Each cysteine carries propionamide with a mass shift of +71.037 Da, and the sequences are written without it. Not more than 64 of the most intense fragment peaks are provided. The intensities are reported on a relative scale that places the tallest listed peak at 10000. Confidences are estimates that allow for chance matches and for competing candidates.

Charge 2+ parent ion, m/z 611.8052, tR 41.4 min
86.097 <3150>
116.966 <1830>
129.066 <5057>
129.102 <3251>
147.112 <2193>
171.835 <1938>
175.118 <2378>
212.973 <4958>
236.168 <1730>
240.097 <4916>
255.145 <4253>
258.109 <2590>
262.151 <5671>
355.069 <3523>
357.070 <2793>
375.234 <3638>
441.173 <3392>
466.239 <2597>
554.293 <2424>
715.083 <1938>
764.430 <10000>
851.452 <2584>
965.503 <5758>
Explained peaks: [(86.10, "L/I immonium"), (175.12, "y1"), (240.10, "b2-H2O"), (258.11, "b2"), (262.15, "y2"), (375.23, "y3"), (441.17, "b4-H2O"), (764.43, "y6"), (965.50, "y8")]
Leading candidate: EQNSP[Oxidation]IYISR (low)

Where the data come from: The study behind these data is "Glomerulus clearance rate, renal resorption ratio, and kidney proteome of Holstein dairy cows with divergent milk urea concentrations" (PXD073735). The material is from Bos taurus. Sample conditions: strain: German Holstein; material: kidney cortex and medulla; medium: total mixed ration, 15% crude protein. Digested with trypsin. Data were collected on Q Exactive HF.